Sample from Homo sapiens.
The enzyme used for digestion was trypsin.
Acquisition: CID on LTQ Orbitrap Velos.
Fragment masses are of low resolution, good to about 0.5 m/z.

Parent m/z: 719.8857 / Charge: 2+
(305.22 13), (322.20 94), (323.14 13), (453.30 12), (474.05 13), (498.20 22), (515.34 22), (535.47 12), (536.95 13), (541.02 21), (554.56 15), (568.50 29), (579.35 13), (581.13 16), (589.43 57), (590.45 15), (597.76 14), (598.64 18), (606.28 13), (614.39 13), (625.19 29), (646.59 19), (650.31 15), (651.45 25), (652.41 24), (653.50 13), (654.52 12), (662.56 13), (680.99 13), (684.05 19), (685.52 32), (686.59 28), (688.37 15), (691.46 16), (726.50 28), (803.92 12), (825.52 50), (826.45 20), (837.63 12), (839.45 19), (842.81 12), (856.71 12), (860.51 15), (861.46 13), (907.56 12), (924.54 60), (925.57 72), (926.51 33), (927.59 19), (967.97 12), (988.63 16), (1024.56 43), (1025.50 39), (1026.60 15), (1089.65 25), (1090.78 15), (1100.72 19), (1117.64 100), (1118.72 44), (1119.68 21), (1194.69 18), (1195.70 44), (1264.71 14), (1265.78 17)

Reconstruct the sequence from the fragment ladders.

With m/z 719.8857 and charge 2+, the precursor has a neutral mass of 1437.757 Da.

From the C-terminus, the y series, with water plus one proton (19.018) as its origin:
y2 322.20: +303.18 = maybe F + R, or M(+15.99) + R; order not shown
y4 579.35: +257.15 = maybe A + W, or E + K/Q, or R + T; order not shown
y5 726.50: +147.15 = F
y6 825.52: +99.02 = V
y7 924.54: +99.02 = V
y9 1194.69: +270.15 = maybe N + R; order not shown
MH+ - last y ion: 244.07 = maybe D + E, or F + P, or L/I + M, or M(+15.99) + P; order not shown

b ladder (N-terminus first), start = proton (1.007):
b? 515.34: +514.33 = an unread stretch
b? 614.39: +99.05 = V
b? 860.51: +246.12 = maybe D + M, or F + V, or M(+15.99) + V; order not shown
b? 988.63: +128.12 = K/Q
b? 1117.64: +129.01 = E
b? 1264.71: +147.07 = F
Mass difference, last b ion to MH+ minus H2O: 156.04 = R

Sequence with mass gaps: <244.07><270.15>VVF(K/Q)EFR.

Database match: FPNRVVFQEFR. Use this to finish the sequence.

244.07: FP, 244.121 by calculation
270.15: NR, 270.144 by calculation
The peptide's calculated mass is 1437.752 Da.

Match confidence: 99%
Identified fragments:
305.22  y2-NH3
322.20  y2
515.34  b4
541.02  y8(2+)
579.35  y4
614.39  b5
646.59  y10(2+)
726.50  y5
825.52  y6
826.45  y6 M+1
860.51  b7
907.56  y7-NH3
924.54  y7
988.63  b8
1089.65  a9
1117.64  b9
1118.72  b9 M+1
1194.69  y9
1264.71  b10